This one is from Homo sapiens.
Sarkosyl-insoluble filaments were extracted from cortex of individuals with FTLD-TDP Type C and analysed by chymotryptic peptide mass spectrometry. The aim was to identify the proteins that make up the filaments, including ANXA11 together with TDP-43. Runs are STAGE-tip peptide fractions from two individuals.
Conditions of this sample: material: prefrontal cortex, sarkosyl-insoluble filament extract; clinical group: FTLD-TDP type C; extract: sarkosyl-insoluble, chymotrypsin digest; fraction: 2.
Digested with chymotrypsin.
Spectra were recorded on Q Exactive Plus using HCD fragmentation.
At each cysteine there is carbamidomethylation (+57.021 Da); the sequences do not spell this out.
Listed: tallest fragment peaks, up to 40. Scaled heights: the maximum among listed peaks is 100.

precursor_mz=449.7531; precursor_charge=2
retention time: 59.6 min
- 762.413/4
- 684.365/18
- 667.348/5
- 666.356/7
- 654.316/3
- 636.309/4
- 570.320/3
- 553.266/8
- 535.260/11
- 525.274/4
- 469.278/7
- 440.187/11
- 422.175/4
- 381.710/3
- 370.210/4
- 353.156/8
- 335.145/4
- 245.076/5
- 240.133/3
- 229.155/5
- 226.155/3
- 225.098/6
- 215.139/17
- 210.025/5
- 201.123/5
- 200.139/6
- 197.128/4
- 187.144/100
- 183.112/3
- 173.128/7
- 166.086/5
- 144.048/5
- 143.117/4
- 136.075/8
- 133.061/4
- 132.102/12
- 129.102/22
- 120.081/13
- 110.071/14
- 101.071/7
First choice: TLNTHSLL
Certainty: 90%
Close rivals: TLTNHLSI, 5%
More than one peptide fits the precursor and some of the fragments.
Chemical formula: C39H67N11O13 | Monoisotopic mass: 897.4920 Da | Error: -0.4 ppm | Intensity explained: 64% | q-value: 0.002 | Protein: NADH-ubiquinone oxidoreductase chain 4L (MT-ND4L, P03901) | Organism: Homo sapiens | Measured neutral mass: 897.492 Da | Order taken from the database: T1-L2, H5-S6
Fragment annotation (best match):
- 762.413/4 n/a
- 684.365/18 y6
- 667.348/5 y6-NH3
- 666.356/7 y6-H2O
- 654.316/3 b6
- 636.309/4 b6-H2O
- 570.320/3 y5
- 553.266/8 n/a
- 535.260/11 n/a
- 525.274/4 n/a
- 469.278/7 y4
- 440.187/11 NTHS internal
- 422.175/4 n/a
- 381.710/3 n/a
- 370.210/4 n/a
- 353.156/8 NTH internal
- 335.145/4 NTH-H2O internal
- 245.076/5 n/a
- 240.133/3 n/a
- 229.155/5 n/a
- 226.155/3 n/a
- 225.098/6 HS internal
- 215.139/17 b2
- 210.025/5 n/a
- 201.123/5 SL internal
- 200.139/6 n/a
- 197.128/4 b2-H2O
- 187.144/100 a2
- 183.112/3 SL-H2O internal
- 173.128/7 SL-CO internal
- 166.086/5 n/a
- 144.048/5 n/a
- 143.117/4 n/a
- 136.075/8 n/a
- 133.061/4 n/a
- 132.102/12 y1
- 129.102/22 n/a
- 120.081/13 n/a
- 110.071/14 imm H
- 101.071/7 n/a